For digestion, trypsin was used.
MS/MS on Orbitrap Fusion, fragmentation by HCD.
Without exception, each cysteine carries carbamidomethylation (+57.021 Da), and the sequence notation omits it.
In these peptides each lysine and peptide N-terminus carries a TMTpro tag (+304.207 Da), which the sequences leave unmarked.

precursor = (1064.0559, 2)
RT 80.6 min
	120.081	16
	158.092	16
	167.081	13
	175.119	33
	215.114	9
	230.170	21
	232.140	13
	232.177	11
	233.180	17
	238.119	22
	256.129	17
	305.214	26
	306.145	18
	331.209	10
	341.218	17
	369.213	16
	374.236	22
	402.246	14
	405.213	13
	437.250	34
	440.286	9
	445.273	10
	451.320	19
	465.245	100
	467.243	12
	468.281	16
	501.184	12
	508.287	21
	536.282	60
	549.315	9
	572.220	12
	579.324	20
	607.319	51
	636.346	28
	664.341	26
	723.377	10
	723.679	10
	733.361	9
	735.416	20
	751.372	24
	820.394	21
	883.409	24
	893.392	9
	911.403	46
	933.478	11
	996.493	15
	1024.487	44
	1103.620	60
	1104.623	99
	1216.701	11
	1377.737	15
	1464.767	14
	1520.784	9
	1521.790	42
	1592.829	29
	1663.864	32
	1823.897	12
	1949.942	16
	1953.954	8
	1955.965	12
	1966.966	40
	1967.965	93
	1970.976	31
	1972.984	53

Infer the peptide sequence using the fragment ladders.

The precursor ion at m/z 1064.0559 carries charge 2+, so its neutral mass is 2126.097 Da.

The y series goes from the C-terminus, and its starting value is water plus a proton (19.018):
y1 175.119: +156.101 = R
y2 232.140: +57.021 = G
y3 331.209: +99.069 = V
y4 402.246: +71.037 = A
y5 549.315: +147.069 = F
y6 636.346: +87.031 = S
y7 735.416: +99.070 = V
y? 1103.620: +368.204 = a gap (residues unknown)
y? 1216.701: +113.081 = L/I
y? 1520.784: +304.083 = a gap (residues unknown)
Subtract the last y ion from the whole peptide (MH+): 606.32 = a gap (residues unknown)

Reading the b ions from the N-terminus, with a proton (1.007) as the start:
b1 465.245: +464.238 = C(+57.02) with the terminal +304.21
b2 536.282: +71.037 = A
b3 607.319: +71.037 = A
b4 664.341: +57.022 = G
b5 751.372: +87.031 = S
b6 911.403: +160.031 = C(+57.02)
b7 1024.487: +113.084 = L/I

Combined: CAAGSCL{368.204}VSFAVGR. These steps give only the mass of each gap. Each L may be isoleucine.

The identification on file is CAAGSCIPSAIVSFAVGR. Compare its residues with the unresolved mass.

PSAI accounts for the 368.204 gap (calc. 368.206).
Total: 2126.094 Da calculated, 2126.097 Da from the precursor.

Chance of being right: 99%
Peak annotations:
| m/z | ion |
|---|---|
| 120.081 | immonium F |
| 158.092 | y1-NH3 |
| 175.119 | y1 |
| 215.114 | y2-NH3 |
| 232.140 | y2 |
| 238.119 | internal PSA-H2O |
| 256.129 | internal PSA |
| 305.214 | cleaved tag |
| 306.145 | internal SFA |
| 331.209 | y3 |
| 369.213 | internal IPSA |
| 402.246 | y4 |
| 405.213 | internal VSFA |
| 437.250 | a1 |
| 465.245 | b1 |
| 468.281 | internal PSAIV |
| 508.287 | a2 |
| 536.282 | b2 |
| 549.315 | y5 |
| 579.324 | a3 |
| 607.319 | b3 |
| 636.346 | y6 |
| 664.341 | b4 |
| 723.377 | y14-H2O 2+ |
| 733.361 | b5-H2O |
| 735.416 | y7 |
| 751.372 | b5 |
| 883.409 | a6 |
| 893.392 | b6-H2O |
| 911.403 | b6 |
| 996.493 | a7 |
| 1024.487 | b7 |
| 1103.620 | y11 |
| 1216.701 | y12 |
| 1520.784 | y15 |